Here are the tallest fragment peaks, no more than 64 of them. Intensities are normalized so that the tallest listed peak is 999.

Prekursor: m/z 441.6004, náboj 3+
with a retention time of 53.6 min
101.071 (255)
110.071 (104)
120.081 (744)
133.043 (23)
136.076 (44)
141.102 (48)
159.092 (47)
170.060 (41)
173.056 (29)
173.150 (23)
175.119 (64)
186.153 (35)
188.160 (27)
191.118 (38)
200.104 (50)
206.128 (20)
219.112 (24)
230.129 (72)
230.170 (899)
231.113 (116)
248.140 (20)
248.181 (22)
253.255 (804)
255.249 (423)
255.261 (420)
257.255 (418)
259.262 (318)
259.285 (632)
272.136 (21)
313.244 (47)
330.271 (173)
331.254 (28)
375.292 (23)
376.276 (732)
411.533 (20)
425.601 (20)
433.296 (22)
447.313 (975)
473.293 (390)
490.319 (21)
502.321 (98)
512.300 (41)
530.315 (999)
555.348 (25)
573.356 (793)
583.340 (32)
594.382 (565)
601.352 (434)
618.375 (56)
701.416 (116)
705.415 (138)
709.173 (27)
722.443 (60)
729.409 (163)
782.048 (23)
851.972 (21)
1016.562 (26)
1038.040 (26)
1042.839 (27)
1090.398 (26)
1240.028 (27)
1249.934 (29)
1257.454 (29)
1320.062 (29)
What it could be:
- K(+229.16)DGAQFAK(+229.16) - 95%
Mods: a TMT 6/10/11-plex tag on K1 and a TMT 6/10/11-plex tag on K8
Calculated mass: 1321.7760 Da
Explained intensity: 64%
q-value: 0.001
Order taken from the database: K1-D2
Marked peaks: 530.315 b3; 447.313 y2; 230.170 cleaved tag; 573.356 a4; 120.081 imm(F); 376.276 y1; 594.382 y3; 601.352 b4; 473.293 b2; 101.071 imm(Q); 330.271 a1; 729.409 b5; 705.415 y4-NH3; 701.416 a5; 502.321 a3; 722.443 y4; 200.104 AQ internal; 512.300 b3-H2O; 191.118 FA-CO internal; 583.340 b4-H2O; 173.056 DG internal; 219.112 FA internal

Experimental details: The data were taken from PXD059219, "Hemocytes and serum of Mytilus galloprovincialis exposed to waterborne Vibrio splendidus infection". The sample originates from Mytilus galloprovincialis. Hemolymph pools centrifuged into hemocytes and serum; urea/thiourea/CHAPS lysis, acetone precipitation, TCEP/IAA, trypsin digestion; TMT-10plex labelling (5 control, 5 infected), high-pH reversed-phase fractionation into 8 fractions; nanoLC-MS/MS on LTQ-Orbitrap Elite. Conditions of this sample: run type: fraction series; material: hemocytes; tmt mix: 5 control and 5 Vibrio splendidus infected pools; fraction: high pH fraction 5. Proteins were cut into peptides with trypsin. Analysis was carried out on LTQ Orbitrap Elite.